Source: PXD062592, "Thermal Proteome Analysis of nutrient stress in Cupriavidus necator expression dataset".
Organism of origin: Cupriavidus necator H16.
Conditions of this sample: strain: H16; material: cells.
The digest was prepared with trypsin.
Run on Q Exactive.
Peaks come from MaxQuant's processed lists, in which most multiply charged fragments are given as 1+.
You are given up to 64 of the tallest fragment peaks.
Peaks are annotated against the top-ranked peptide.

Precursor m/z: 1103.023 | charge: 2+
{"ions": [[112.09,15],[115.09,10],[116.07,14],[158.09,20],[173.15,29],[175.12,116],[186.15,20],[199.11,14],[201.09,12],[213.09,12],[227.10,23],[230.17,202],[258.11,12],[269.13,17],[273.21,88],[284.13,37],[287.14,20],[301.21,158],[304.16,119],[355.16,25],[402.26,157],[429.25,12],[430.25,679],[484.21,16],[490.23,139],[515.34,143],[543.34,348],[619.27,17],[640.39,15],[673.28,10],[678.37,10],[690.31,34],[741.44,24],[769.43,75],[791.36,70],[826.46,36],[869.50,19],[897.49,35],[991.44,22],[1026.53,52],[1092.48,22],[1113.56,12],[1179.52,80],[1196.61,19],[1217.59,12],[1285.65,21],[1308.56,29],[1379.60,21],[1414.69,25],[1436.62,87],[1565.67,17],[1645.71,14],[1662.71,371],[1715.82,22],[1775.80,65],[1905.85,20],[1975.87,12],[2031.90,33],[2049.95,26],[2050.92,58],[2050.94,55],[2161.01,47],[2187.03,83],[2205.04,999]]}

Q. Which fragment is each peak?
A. 112.09 imm R-NH3, 158.09 y1-NH3, 175.12 y1, 199.11 internal-PE-CO, 201.09 internal-AE, 227.10 internal-PE, 230.17 intact tag, 258.11 internal-EGA, 273.21 a1, 284.13 internal-PEG, 287.14 y2-NH3, 301.21 b1, 304.16 y2, 355.16 internal-PEGA, 402.26 a2, 430.25 b2, 484.21 internal-PEGAE, 490.23 y4, 515.34 a3, 543.34 b3, 619.27 y5, 640.39 b4, 673.28 y6-NH3, 690.31 y6, 741.44 a5, 769.43 b5, 791.36 y7, 826.46 b6, 869.50 a7, 897.49 b7, 991.44 y9, 1026.53 b8, 1092.48 y10, 1113.56 b9, 1179.52 y11, 1196.61 b10-H2O, 1285.65 b11, 1308.56 y12, 1379.60 y13, 1414.69 b12, 1436.62 y14, 1565.67 y15, 1662.71 y16, 1715.82 b15, 1775.80 y17, 2205.04 p

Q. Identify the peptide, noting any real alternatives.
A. [+229.1629]-AELPEGAESTAETAEGEER, probability 0.99

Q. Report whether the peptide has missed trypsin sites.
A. No, none.

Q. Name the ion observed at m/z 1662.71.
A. m/z 1662.71 is assigned as y16, that is, the last 16 residues (PEGAESTAETAEGEER), charge 1+.